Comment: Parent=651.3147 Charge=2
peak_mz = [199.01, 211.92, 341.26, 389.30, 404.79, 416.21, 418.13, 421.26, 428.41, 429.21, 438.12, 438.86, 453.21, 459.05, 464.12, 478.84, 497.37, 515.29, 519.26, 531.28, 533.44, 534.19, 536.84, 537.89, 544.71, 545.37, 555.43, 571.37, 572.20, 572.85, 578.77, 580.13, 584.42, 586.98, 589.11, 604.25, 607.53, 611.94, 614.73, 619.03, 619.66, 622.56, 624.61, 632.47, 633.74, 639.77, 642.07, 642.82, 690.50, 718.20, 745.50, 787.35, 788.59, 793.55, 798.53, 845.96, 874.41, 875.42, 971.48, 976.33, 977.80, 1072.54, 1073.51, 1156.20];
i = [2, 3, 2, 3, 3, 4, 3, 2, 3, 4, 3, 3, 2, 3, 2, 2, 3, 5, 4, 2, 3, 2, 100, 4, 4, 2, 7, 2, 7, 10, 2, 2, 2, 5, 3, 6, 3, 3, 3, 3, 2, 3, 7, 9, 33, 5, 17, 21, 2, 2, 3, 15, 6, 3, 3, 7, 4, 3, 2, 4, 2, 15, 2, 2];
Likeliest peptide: GTAPTSPGEDIEK
Probability: 0.99
PTMs: none | Elemental formula: C54H88N14O23 | Calculated mass: 1300.6147 Da | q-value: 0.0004 | Protein: Phenylalanine ammonia-lyase (KP509_14G035200, A0A8T2T734) | Protein positions: 689-701 | Observed mass: 1300.615 Da
Peak annotations: 389.30 = y(3), 515.29 = b(6), 536.84 = y(10)(2+), 642.07 = prec-H2O(2+), 787.35 = y(7), 874.41 = y(8), 875.42 = y(8) isotope, 1072.54 = y(10), 1073.51 = y(10) isotope

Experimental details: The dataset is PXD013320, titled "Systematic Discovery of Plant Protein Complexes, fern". The sample was prepared from Ceratopteris richardii. Native protein complexes of fern (Ceratopteris richardii) frond extract were separated by size exclusion chromatography to profile co-fractionating proteins. Runs are consecutive fractions of a single separation, with no treatment comparison. Conditions of this sample: run type: fraction series; material: frond extract; extract: native extract, size exclusion chromatography. Proteins were subjected to digestion with trypsin. What were the spectra measured on? Orbitrap Fusion. Fragment tolerance: 0.5 m/z.